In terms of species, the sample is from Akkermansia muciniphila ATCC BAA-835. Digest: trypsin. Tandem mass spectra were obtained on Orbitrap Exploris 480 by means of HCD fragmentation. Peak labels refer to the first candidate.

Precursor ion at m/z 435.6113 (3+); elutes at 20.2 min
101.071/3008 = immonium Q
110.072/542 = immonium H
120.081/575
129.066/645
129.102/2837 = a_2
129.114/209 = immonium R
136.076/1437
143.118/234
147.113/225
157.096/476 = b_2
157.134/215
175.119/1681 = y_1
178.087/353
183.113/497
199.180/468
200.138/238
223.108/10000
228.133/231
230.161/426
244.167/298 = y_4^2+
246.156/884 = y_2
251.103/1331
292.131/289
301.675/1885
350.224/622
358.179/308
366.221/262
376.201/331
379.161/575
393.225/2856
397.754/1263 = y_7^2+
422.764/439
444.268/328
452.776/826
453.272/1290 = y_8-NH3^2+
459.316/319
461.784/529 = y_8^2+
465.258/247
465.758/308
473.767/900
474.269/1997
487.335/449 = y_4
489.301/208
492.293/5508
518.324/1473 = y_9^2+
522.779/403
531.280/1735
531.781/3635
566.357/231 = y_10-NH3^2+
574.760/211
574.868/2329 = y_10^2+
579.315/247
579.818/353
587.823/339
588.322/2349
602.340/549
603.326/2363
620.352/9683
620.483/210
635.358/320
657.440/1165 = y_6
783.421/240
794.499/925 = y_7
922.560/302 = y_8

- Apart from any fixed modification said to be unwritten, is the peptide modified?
  No.

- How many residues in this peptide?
  Its length is 12 residues.

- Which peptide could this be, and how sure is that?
  GVLLQHGIKLAR - high
Probably co-isolated: SYQVFAR (2+, m/z 435.73): b_2 251.103; b_3 379.161; y_3 393.225; y_4 492.293; y_5 620.352